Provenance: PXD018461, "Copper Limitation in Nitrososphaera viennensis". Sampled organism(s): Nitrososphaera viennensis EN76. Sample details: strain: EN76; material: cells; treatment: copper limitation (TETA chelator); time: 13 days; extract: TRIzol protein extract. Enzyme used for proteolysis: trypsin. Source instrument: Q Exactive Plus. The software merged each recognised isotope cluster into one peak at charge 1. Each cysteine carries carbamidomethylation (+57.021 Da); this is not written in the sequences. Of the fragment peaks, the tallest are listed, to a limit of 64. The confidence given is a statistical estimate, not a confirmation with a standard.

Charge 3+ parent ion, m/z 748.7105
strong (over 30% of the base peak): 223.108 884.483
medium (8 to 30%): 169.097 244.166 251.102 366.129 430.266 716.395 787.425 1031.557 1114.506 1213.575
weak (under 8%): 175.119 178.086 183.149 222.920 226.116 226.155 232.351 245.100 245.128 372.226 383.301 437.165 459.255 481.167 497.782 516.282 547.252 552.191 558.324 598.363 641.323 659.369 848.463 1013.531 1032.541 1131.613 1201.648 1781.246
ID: SYDSYDALKAVFPAGTVSGAPK, 99%
Molecular formula: C102H154N24O33; Calculated monoisotopic mass: 2243.1110 Da; Precursor error: -0.6 ppm; Explained intensity: 86%; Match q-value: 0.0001; Source protein: anthranilate synthase (trpE, A0A060HGE2); Protein positions: 357-378; Species: Nitrososphaera viennensis; Order not fixed by the main ion series: S1-Y2, S4-K9, G19-A20, P21-K22
Peaks accounted for: y2 (244.166), y4 (372.226), y5 (459.255), y6 (558.324), y7 (659.369), y8 (716.395), y9 (787.425), y10 (884.483), y11 (1031.557), y11(2+) (516.282), y13 (1201.648), b2 (251.102), b3 (366.129), b10 (1114.506), b11 (1213.575), y2-H2O (226.155), y11-H2O (1013.531), a2 (223.108), internal-PA (169.097), internal-PAG (226.116), internal-FP (245.128), internal-SYDA (437.165)